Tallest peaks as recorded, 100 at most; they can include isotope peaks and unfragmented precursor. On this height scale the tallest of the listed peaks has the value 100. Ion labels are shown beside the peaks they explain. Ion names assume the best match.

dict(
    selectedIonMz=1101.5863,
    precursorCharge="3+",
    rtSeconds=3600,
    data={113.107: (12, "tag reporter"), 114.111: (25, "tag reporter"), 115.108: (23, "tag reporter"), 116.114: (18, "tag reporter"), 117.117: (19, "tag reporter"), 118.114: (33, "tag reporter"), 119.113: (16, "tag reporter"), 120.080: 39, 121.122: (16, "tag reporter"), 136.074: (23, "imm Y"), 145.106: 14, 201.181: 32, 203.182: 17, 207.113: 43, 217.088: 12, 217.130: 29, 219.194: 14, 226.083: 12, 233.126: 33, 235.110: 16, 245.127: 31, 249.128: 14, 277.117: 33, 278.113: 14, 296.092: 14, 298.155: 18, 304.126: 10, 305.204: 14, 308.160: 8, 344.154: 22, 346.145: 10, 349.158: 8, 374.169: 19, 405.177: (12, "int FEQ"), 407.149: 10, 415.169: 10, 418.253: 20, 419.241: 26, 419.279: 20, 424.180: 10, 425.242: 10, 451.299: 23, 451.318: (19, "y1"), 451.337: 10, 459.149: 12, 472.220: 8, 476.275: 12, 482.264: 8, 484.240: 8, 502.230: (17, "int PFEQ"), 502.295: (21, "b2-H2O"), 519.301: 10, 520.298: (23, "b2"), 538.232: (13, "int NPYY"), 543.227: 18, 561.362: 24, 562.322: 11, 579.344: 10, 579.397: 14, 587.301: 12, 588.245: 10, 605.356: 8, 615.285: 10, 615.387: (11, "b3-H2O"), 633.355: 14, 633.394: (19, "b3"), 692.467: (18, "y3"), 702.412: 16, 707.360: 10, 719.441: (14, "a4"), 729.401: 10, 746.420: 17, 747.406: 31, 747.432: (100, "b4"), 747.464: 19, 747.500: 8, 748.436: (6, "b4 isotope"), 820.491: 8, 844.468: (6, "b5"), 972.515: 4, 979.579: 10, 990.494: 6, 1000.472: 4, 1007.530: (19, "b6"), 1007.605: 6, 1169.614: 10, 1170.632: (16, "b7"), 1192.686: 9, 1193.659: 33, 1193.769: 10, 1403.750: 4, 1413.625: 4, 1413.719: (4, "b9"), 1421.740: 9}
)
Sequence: (+304.21)-NTLNPYYNESFSFEVPFEQIQK(+304.21)
Conf.: fairly high
Other possibilities: -
Modifications: an iTRAQ 8-plex tag on the N-terminus and an iTRAQ 8-plex tag on K22
Elemental formula: C139[13C]14H224N34[15N]2O45
Monoisotopic mass: 3301.6757 Da
Matched intensity: 33%
Source protein: Synaptotagmin-1 (Syt1, P21707)
Protein's organism: Rattus norvegicus
Order not shown by the fragments: N1-T2, N8-E9, S10-Q19, I20-Q21

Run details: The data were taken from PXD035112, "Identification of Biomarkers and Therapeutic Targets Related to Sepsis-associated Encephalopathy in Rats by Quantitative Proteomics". Species sampled: Rattus norvegicus. Conditions of this sample: strain: Sprague-Dawley; material: whole brain tissue; time: 24 h after surgery; mixed groups: cecal ligation and puncture sepsis and sham surgery. Digestion was done with trypsin. Recorded on TripleTOF 5600.